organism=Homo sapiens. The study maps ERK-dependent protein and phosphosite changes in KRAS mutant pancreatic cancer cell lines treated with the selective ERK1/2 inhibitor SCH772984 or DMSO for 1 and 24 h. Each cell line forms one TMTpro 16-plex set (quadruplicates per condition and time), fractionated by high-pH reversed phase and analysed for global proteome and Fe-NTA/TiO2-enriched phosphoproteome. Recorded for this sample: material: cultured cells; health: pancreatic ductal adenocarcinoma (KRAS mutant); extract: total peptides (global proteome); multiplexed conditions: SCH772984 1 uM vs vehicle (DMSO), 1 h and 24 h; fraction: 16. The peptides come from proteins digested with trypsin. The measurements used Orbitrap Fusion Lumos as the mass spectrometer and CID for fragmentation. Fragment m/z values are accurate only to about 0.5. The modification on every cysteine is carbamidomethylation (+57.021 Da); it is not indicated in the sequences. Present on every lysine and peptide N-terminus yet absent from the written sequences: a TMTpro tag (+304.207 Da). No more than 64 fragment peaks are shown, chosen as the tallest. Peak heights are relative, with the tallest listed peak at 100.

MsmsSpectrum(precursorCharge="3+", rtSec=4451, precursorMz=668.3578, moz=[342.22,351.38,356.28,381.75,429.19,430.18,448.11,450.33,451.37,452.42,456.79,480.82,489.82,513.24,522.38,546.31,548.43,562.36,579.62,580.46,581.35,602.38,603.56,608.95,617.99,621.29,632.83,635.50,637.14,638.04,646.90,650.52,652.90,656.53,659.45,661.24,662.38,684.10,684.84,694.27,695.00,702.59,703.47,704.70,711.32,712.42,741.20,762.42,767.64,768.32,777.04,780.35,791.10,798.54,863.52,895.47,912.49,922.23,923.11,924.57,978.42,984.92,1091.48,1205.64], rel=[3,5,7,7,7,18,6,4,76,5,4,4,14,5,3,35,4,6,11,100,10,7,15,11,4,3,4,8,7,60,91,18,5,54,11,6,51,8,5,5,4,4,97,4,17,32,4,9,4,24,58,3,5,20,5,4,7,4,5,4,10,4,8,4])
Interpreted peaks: 451.37 is y1 +K; 580.46 is y2 +E; 711.32 is y3 +M; 798.54 is y4 +S; 912.49 is y5 +N; 513.24 is y6 2+ +L; 621.29 is y8 2+ +TD; 548.43 is b2 +DQ; 661.24 is b3 +L; 762.42 is b4 +T; 863.52 is b5 +T; 978.42 is b6 +D; 489.82 is b6 2+; 1091.48 is b7 +L; 546.31 is b7 2+; 1205.64 is b8 +N; 603.56 is b8 2+; 646.90 is b9 2+ +S; 712.42 is b10 2+ +M; 777.04 is b11 2+ +E; 780.35 is y4-H2O; 895.47 is y5-NH3; 638.04 is b9-H2O 2+; 703.47 is b10-H2O 2+; 768.32 is b11-H2O 2+ or b11-NH3 2+; 662.38 is precursor-H2O 3+; 452.42 is y1 isotope; 581.35 is y2 isotope
Peptide matches:
1) DQLTTDLNSMEK, probability 0.99
Mods: only the fixed ones | Error: -1.1 ppm | Backbone bonds with an ion: 10 of 11 | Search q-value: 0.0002 | Protein: Transforming acidic coiled-coil-containing protein 3 (TACC3, Q9Y6A5) | Protein positions: 709-720 | Organism: Homo sapiens | Order taken from the database: D1-Q2